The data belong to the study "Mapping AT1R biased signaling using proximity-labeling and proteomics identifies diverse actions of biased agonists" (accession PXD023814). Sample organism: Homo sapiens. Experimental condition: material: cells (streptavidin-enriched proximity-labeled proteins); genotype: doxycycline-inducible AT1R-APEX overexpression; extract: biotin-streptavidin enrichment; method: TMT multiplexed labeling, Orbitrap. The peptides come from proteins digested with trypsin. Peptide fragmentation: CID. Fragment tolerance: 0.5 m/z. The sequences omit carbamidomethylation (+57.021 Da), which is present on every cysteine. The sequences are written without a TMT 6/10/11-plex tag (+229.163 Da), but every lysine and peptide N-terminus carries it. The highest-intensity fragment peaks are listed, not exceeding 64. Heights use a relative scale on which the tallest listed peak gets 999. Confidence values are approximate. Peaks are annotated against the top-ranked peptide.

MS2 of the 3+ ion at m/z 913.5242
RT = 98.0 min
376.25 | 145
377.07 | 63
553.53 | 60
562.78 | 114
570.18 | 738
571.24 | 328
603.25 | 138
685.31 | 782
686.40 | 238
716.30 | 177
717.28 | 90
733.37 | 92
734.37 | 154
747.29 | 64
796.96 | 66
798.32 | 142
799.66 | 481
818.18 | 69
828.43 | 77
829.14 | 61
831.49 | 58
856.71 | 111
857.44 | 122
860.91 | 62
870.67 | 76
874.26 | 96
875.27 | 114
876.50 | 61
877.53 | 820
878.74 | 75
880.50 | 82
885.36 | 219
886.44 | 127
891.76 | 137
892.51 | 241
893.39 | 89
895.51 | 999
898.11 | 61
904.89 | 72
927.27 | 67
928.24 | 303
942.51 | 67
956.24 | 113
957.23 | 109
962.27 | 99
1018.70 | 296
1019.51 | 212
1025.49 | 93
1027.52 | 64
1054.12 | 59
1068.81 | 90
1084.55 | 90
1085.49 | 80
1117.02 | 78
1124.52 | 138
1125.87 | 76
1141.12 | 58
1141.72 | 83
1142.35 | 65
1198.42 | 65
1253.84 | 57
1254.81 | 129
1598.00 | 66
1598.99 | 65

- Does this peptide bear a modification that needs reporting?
  Yes, the peptide has oxidation on M1.

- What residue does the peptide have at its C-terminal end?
  Arginine, i.e. R.

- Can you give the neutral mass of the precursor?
  2737.551 Da, found by subtracting 1.00728 from the m/z and multiplying the difference by 3.

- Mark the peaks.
  - 570.18: y6
- 685.31: y7 +D
- 798.32: y8 +L
- 885.36: y9 +S
- 1084.55: y12 +GAA
- 857.44: y18²⁺
- 1068.81: y22²⁺
- 603.25: b3 +M(ox)II
- 716.30: b4 +L
- 1025.49: b7 +PLV
- 1598.00: b12
- 799.66: b12²⁺
- 856.71: b14²⁺ +GG
- 892.51: b15²⁺ +A
- 1018.70: b18-H2O²⁺
- 1124.52: b8 or b20-H2O²⁺
- 686.40: y7 13C
- 717.28: b4 13C
- 886.44: y9 13C
- 1598.99: b12 13C

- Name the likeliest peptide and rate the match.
  M(ox)IILPLVVCSLIGGAASLDPGALGR
Posterior probability: 0.99
Other possibilities: none in contention

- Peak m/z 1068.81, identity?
  m/z 1068.81 is identified as y22²⁺, representing the last 22 residues (LPLVVCSLIGGAASLDPGALGR), charge 2+.